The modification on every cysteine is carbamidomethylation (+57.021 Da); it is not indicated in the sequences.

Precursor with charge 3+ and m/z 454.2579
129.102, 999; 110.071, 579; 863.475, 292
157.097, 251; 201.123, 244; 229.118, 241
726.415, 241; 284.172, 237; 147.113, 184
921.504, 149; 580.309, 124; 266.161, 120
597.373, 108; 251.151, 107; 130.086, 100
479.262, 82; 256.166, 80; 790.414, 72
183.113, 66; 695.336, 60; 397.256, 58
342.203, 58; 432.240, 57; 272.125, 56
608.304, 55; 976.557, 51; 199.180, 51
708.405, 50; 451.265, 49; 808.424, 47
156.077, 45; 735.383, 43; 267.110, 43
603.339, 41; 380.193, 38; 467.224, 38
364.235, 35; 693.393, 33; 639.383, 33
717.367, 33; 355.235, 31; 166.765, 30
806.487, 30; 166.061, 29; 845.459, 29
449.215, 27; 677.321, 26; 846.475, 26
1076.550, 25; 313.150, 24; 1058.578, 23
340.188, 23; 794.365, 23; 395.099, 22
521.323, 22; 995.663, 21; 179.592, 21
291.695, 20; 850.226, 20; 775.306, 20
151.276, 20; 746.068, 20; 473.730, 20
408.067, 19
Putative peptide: [+43.0058]-LDLIHESILHK, near certain, 99%
PTMs: carbamylation on the N-terminus; Elemental formula: C61H101N17O18; Cleavages seen: 9 of 10; Species: Homo sapiens; Residues whose order the peaks leave open: S7-I8
Interpreted peaks:
- imm(H), 110.071
- a1, 129.102
- y1-NH3, 130.086
- y1, 147.113
- b1, 157.097
- int SI-H2O, 183.113
- int SI, 201.123
- int DL, 229.118
- int IH, 251.151
- y2-H2O, 266.161
- int HE, 267.110
- b2, 272.125
- y2, 284.172
- int DLI, 342.203
- int LIH, 364.235
- int IHE, 380.193
- y3, 397.256
- y7^2, 432.240
- int SILH, 451.265
- int IHES, 467.224
- int DLIH, 479.262
- y5, 597.373
- y6-H2O, 708.405
- y6, 726.415
- y7-H2O, 845.459
- y7, 863.475
- y8, 976.557

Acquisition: The specimen is from Homo sapiens. Sample details: clinical group: histologically normal; time: adult; material: CD4+ T cells; extract: basic reversed-phase peptide fractionation; method: basic reversed-phase fractionation, LTQ Orbitrap Velos; fraction: 18. Enzymatic digestion was performed using trypsin. Tandem mass spectra were obtained by HCD.